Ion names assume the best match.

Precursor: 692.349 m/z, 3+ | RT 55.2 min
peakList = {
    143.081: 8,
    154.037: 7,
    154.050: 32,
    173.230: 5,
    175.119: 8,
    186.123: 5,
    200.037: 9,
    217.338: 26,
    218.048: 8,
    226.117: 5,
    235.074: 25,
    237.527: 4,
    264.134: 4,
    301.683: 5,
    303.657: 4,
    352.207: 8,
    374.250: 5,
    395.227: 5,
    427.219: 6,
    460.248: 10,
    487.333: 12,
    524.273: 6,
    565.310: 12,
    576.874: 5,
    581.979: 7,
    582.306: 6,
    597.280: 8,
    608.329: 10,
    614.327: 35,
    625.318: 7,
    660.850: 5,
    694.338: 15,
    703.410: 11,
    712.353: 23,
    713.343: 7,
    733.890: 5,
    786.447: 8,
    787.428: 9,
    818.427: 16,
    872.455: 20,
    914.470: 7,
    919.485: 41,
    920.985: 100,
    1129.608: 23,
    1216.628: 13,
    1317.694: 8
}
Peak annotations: y1 (175.119), b2 (235.074), y5(2+) (301.683), y6(2+) (352.207), y3 (374.250), int(PPSL) (395.227), int(PSLE) (427.219), y8(2+) (460.248), y4 (487.333), int(PPSLE) (524.273), y10(2+) (565.310), y17(3+) (614.327), int(PPSLET) (625.318), b7-CH4SO (694.338), y6 (703.410), y7 (818.427), y16(2+) (872.455), y8 (919.485), y17(2+) (920.985), y10 (1129.608), y12 (1317.694)
First choice: SM(ox)PPSLETSPITDTDLAKR
Conf.: very high
PTMs: oxidation on M2
Monoisotopic mass: 2074.0252 Da
Cleavages seen: 11 of 18
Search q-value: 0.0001
Order taken from the database: S1-M2, P4-E7, T8-S9, P10-I11, A17-K18

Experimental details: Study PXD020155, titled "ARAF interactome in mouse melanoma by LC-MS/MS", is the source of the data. Source organism: Mus musculus. Sample details: strain: NRAS-mutated mouse melanoma cells; material: cultured melanoma cells; medium: HAM F-12 with 10% fetal bovine serum; extract: anti-ARAF immunoprecipitation, on-bead tryptic digest. Protease for the digest: trypsin. Measured on Q Exactive HF-X (HCD).